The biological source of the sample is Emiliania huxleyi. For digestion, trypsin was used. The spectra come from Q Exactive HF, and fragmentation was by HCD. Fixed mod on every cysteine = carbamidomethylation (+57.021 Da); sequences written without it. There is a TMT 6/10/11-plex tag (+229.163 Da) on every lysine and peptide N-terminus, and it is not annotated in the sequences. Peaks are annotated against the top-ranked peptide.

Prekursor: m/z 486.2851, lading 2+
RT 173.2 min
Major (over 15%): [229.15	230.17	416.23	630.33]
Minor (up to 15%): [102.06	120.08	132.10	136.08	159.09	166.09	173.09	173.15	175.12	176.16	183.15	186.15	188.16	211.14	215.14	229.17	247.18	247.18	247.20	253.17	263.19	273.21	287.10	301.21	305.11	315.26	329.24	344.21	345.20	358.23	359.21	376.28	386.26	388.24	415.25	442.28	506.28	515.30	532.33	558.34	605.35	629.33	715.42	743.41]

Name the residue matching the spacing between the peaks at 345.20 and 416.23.
gap=71.03; residue=alanine (A); residue mass=71.04

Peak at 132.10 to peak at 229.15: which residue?
The observed gap, 97.05, agrees with the residue mass of proline (P), 97.05.

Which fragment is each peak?
132.10 y1; 211.14 y2-H2O; 229.15 y2; 230.17 tag ion; 345.20 b1; 388.24 a2; 416.23 b2; 515.30 b3; 630.33 b4; 715.42 a5; 743.41 b5

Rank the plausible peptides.
DAVDIPL
ID confidence: near certain
Also possible: none in contention

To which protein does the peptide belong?
Uncharacterized protein (EMIHUDRAFT_440893, R1FQN2), residues 434 to 440 (not unique: other genes encoding it, 1).

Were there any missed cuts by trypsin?
None present.

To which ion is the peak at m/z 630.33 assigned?
m/z 630.33 is assigned as b4, that is, the first 4 residues (DAVD), charge 1+.

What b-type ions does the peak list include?
b1, b2, b3, b4 and b5.